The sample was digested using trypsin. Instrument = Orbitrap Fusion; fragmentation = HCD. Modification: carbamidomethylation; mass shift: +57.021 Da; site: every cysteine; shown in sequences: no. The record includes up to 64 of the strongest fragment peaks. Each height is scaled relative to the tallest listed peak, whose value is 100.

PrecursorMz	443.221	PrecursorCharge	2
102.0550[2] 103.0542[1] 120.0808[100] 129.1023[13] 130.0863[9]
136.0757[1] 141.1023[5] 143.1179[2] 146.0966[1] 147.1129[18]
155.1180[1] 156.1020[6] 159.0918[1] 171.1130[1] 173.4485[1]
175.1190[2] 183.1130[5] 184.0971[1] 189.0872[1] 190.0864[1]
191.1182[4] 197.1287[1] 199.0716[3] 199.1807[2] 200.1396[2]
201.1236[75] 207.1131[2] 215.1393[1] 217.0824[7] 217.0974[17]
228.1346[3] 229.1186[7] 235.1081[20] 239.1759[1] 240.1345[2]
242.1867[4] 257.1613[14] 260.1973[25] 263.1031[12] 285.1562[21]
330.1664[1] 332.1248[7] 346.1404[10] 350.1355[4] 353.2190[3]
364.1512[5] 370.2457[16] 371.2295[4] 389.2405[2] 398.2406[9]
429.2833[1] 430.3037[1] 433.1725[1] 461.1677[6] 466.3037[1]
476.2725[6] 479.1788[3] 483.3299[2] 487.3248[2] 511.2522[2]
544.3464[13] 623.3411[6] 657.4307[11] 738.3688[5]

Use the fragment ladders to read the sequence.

The precursor ion (m/z 443.221, charge 2+) has a neutral mass of 884.427 Da.

y series, C-terminal end first, starting from the mass of water plus a proton (19.018):
y1 147.1129: +128.0951 = K
y2 260.1973: +113.0844 = L/I
y3 389.2405: +129.0432 = E
y4 476.2725: +87.0320 = S
y5 623.3411: +147.0686 = F
y6 738.3688: +115.0277 = D
The whole peptide (MH+) lies 147.07 above the last y ion, matching F

The matched peptide is FDFSEIK, calculated mass 884.428 Da. Telling L from I takes more than these masses.

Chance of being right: 0.99
What each peak is:
147.11: y1
260.20: y2
389.24: y3
476.27: y4
623.34: y5
738.37: y6
263.10: b2
129.10: y1-H2O
130.09: y1-NH3
242.19: y2-H2O
371.23: y3-H2O
235.11: a2
330.17: int. SEI
332.12: int. DFS-H2O
346.14: int. FSE-H2O
350.14: int. DFS
364.15: int. FSE
479.18: int. DFSE
102.06: Imm-E
120.08: Imm-F